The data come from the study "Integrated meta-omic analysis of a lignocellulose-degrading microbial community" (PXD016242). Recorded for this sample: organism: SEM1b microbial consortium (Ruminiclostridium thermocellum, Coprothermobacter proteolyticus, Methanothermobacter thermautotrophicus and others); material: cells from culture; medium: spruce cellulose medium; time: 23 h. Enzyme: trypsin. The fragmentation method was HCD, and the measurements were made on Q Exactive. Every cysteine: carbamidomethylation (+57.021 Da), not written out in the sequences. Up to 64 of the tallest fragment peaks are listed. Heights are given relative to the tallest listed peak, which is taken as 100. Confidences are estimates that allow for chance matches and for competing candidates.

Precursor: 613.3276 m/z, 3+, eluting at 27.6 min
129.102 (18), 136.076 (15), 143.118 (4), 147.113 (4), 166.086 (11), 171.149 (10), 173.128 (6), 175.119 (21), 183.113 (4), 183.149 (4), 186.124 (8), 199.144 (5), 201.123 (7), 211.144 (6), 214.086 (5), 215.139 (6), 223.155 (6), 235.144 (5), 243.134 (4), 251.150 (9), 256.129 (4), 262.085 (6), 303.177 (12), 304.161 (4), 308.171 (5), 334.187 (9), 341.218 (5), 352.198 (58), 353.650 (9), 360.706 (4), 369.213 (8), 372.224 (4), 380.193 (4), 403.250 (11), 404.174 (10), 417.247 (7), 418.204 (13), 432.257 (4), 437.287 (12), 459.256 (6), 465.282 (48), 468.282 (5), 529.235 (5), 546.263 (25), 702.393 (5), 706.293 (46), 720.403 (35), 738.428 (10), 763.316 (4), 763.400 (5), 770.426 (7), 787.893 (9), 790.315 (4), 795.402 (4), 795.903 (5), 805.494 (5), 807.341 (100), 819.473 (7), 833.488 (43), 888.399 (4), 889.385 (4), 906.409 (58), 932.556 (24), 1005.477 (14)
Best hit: LTHIPTGIVVTCQNER, probability 99%
Mods: only the fixed ones
Molecular formula: C78H132N24O25S
Monoisotopic mass: 1836.9516 Da
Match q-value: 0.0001
Organism: Thermoclostridium stercorarium
Measured neutral mass: 1836.961 Da
Order taken from the database: L1-T2, P5-G7
Assignments:
int VV-CO: 171.149
int VT-CO: 173.128
y1: 175.119
int VT-H2O: 183.113
int IP-CO: 183.149
int VV: 199.144
int VT: 201.123
int IP: 211.144
b2: 215.139
int HI-CO: 223.155
int HI: 251.150
int PTG: 256.129
int TC: 262.085
y2: 304.161
b3-H2O: 334.187
b3: 352.198
y5 2+: 353.650
b7 2+: 360.706
int IPTG: 369.213
y6 2+: 404.174
b8 2+: 417.247
y3: 418.204
a4: 437.287
b4: 465.282
int PTGIV: 468.282
y4-NH3: 529.235
y4: 546.263
b7-H2O: 702.393
y5: 706.293
b7: 720.403
y6-NH3: 790.315
a8: 805.494
y6: 807.341
b8: 833.488
y7-H2O: 888.399
y7-NH3: 889.385
y7: 906.409
b9: 932.556
y8: 1005.477